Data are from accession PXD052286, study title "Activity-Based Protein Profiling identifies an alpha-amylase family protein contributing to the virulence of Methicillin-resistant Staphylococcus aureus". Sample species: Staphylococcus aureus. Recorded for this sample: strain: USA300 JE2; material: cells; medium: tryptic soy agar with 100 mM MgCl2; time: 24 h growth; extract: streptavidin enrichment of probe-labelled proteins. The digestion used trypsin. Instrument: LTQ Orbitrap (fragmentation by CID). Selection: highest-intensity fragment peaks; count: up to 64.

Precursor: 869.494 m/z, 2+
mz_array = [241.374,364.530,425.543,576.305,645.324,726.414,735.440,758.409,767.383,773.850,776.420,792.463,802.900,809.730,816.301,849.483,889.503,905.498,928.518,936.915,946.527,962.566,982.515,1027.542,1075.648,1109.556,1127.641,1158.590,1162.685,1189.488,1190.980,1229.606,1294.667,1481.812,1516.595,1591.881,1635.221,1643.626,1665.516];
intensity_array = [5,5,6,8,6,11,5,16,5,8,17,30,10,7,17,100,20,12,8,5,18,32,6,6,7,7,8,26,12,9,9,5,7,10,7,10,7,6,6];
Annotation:
576.305,b5
645.324,b6-H2O
735.440,y6
758.409,b7-H2O
776.420,b7
792.463,y7
849.483,y8
889.503,b8
928.518,b9-H2O
946.527,b9
962.566,y9
1075.648,y10
1162.685,y11
1294.667,b12
1591.881,b15
Proposed peptides: {"ISDFLSLIGGYQALLK": 0.99}
Modified residues: none | Explained intensity: 59% | Backbone bonds with an ion: 8 of 15 | Source protein: Probable cell division protein WhiA (whiA, Q7A2U9) | Organism: Staphylococcus aureus | Neutral mass: 1736.973 Da